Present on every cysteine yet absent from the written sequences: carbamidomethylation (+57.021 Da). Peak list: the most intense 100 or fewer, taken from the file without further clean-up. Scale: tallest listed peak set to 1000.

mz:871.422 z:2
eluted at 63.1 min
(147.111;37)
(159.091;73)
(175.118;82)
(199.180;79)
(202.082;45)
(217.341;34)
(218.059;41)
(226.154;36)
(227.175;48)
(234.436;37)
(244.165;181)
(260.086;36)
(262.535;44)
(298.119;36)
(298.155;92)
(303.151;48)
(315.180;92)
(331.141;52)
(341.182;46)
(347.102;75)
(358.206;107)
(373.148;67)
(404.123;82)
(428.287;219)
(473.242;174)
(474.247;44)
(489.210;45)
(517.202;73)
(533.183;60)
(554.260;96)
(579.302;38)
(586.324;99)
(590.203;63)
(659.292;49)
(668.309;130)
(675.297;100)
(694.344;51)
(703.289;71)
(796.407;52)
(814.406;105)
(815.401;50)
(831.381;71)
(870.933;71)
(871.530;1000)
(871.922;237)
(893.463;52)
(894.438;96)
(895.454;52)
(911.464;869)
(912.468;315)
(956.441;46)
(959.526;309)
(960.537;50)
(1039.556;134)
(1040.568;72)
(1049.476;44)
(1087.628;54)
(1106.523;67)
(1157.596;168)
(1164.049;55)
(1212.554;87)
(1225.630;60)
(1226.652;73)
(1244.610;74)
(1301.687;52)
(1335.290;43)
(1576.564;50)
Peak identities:
y1 147.111
y2 244.165
y3 358.206
y4 473.242
y5 586.324
y7 814.406
y8 911.464
y9 1039.556
y10 1225.630
b3 331.141
b5 517.202
b6 703.289
b7 831.381
y2-H2O 226.154
y3-NH3 341.182
y7-H2O 796.407
y8-H2O 893.463
y8-NH3 894.438
a3 303.151
a5 489.210
int(GC) 218.059
int(WK) 315.180
int(CGE) 347.102
int(GEW) 373.148
int(GCGE) 404.123
int(PPMID) 554.260
int(PPMIDN) 668.309
imm. W 159.091
y4 13C 474.247
y8 13C 912.468
y9 13C 1040.568
Potential peptides:
1. IGCGEWKPPMIDNPK (99%)
Modifications: only the fixed ones | Formula: C77H120N20O22S2 | Theoretical neutral mass: 1740.8327 Da | Matched intensity: 49% | Cleavages seen: 10 of 14 | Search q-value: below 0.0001 | Order not fixed by the main ion series: I1-C3, G4-E5, P9-M10

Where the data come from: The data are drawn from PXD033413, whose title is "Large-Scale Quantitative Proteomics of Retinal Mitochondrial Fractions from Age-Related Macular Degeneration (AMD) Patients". The specimen is from Homo sapiens. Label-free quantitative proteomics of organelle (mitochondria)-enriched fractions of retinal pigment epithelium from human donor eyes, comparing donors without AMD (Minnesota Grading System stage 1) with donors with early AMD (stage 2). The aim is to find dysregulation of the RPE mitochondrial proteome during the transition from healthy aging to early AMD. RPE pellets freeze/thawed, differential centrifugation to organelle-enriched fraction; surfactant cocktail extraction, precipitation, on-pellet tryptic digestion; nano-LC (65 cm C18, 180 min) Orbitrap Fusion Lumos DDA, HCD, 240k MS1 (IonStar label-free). Sample conditions: material: retinal pigment epithelium, organelle-enriched fraction; clinical group: no AMD (Minnesota Grading System stage 1). Protein cleavage by trypsin. Mass spectrometer used: Orbitrap Fusion Lumos.